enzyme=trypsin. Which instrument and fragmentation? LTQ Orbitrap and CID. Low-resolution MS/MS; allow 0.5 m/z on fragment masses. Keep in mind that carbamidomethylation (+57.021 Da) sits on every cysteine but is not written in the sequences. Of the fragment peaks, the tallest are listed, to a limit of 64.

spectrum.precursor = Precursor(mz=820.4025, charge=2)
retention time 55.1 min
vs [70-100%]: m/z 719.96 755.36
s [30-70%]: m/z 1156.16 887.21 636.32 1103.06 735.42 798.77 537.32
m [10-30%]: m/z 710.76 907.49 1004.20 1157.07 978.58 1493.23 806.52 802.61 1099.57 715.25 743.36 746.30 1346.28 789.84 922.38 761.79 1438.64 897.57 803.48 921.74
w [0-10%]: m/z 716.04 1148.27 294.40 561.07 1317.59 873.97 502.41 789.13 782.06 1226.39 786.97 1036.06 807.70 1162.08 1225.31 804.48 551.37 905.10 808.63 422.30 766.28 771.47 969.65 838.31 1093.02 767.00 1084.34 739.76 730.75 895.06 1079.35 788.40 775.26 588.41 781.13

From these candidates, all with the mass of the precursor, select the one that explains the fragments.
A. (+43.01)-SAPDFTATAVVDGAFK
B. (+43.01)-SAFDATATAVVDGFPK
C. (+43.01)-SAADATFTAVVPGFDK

(+43.01)-SAPDFTATAVVDGAFK, listed as A. The number of matched b and y ions is 19 for A, 11 for B and 7 for C.

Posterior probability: 0.85
Annotated peaks: 294.40 is y2, 422.30 is y4, 537.32 is y5, 561.07 is b5, 636.32 is y6, 715.25 is b7-H2O, 719.96 is y14²⁺, 735.42 is y7, 755.36 is y15²⁺, 788.40 is y8-H2O, 806.52 is y8, 807.70 is y8 iso1, 907.49 is y9, 978.58 is y10, 1226.39 is y12, 1438.64 is y14